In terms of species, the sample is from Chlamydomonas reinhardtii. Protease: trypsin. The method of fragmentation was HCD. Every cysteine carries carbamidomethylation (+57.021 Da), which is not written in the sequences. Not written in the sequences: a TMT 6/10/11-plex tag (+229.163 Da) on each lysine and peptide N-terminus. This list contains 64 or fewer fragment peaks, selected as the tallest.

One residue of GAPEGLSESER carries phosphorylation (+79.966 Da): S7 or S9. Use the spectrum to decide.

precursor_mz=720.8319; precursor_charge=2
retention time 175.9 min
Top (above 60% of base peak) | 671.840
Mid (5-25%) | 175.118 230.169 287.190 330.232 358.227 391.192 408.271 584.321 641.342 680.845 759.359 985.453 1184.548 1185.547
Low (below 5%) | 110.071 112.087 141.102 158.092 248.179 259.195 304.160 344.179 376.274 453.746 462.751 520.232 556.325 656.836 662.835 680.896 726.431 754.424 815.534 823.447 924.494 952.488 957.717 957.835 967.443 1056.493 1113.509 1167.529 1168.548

Site assignment: S7 (GAPEGLS(ph)ESER). With the modification on S7 there is a fit to y3 at 391.192 and y4 at 520.232; with it on S9 there is not.

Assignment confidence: 99%
Annotation:
m/z 112.087: Imm-R-17
m/z 158.092: y1-17
m/z 175.118: y1
m/z 230.169: intact tag
m/z 259.195: a1
m/z 287.190: b1
m/z 304.160: y2
m/z 330.232: a2
m/z 358.227: b2
m/z 391.192: y3
m/z 520.232: y4
m/z 556.325: a4
m/z 584.321: b4
m/z 641.342: b5
m/z 671.840: precursor-98^2+
m/z 726.431: a6
m/z 754.424: b6
m/z 759.359: y7-98
m/z 823.447: b7-98
m/z 952.488: b8-98
m/z 985.453: y9-98
m/z 1056.493: y10-98